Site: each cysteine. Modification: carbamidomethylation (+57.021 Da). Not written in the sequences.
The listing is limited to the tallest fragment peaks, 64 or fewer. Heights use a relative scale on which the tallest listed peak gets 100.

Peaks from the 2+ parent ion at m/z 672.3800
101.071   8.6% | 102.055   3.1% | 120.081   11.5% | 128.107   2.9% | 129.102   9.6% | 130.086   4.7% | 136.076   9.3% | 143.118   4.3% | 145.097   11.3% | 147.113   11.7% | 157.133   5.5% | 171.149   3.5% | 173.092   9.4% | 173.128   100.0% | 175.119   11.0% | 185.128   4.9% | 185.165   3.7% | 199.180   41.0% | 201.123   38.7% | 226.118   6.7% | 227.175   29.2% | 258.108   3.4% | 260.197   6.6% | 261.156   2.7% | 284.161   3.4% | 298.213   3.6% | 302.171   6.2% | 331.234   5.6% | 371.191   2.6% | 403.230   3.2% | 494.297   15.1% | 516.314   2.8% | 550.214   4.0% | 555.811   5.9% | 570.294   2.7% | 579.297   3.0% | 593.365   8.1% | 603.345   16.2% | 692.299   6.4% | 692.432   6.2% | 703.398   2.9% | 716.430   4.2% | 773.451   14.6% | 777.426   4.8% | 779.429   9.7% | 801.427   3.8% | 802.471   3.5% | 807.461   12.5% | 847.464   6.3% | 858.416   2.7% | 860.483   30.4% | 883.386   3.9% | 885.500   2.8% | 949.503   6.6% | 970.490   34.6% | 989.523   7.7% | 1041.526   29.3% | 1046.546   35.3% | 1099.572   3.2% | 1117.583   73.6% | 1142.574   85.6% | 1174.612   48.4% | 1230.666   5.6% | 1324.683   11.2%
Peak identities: {"y1 +R": 175.119, "y3 +ID": 403.230, "y4 +L": 516.314, "y5 +S": 603.345, "y6 +I": 716.430, "y7 +G": 773.451, "y8 +S": 860.483, "y9 +E": 989.523, "y10 +G": 1046.546, "y11 +A": 1117.583, "y12 +L": 1230.666, "b2 +LL": 227.175, "b3 +A": 298.213, "y11-18": 1099.572, "a2": 199.180, "AGE internal": 258.108, "LAGE internal": 371.191, "imm E": 102.055}
Putative peptide: LLAGESGISLIDR (99%)
Calculated monoisotopic mass: 1342.7456 Da; Error: -0.1 ppm; Explained intensity: 33%; Measured neutral mass: 1342.745 Da

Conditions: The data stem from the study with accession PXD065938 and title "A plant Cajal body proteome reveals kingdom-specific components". Source organism: Nicotiana benthamiana. Conditions of this sample: material: leaf nuclear fractions and isolated Cajal bodies; extract: fluorescence-activated sorted nuclei and particles, crosslink reversed; method: label-free, Orbitrap Exploris 480, top20 HCD; pooled peak list. The digestion used trypsin. Fragment peaks have been charge-reduced to 1+ wherever their charge could be determined.